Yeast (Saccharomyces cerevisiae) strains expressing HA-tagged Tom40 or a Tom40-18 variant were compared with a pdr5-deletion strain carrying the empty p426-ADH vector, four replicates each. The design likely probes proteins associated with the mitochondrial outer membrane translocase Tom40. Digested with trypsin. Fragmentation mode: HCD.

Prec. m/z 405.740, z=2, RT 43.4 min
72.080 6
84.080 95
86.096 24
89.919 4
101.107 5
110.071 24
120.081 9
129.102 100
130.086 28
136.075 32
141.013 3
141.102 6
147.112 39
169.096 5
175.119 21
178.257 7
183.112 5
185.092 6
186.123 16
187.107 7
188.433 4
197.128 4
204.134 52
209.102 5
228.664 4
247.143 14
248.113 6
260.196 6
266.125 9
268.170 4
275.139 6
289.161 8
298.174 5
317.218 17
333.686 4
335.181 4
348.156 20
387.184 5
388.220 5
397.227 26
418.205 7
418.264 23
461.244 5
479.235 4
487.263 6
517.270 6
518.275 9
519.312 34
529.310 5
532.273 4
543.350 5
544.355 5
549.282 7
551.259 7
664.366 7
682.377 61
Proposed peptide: KYTTLGK (firm)
PTMs: none
Formula: C37H63N9O11
Theoretical neutral mass: 809.4647 Da
Bond coverage: 6 of 6
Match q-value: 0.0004
Observed mass: 809.465 Da
Fragment matches: [(84.080, "imm. K-NH3"), (86.096, "imm. L/I"), (101.107, "a(1)"), (129.102, "y(1)-H2O"), (130.086, "y(1)-NH3"), (136.075, "imm. Y"), (147.112, "y(1)"), (186.123, "y(2)-H2O"), (187.107, "y(2)-NH3"), (204.134, "y(2)"), (275.139, "b(2)-NH3"), (317.218, "y(3)"), (397.227, "prec-NH3²⁺"), (418.264, "y(4)"), (519.312, "y(5)"), (664.366, "b(6)"), (682.377, "y(6)")]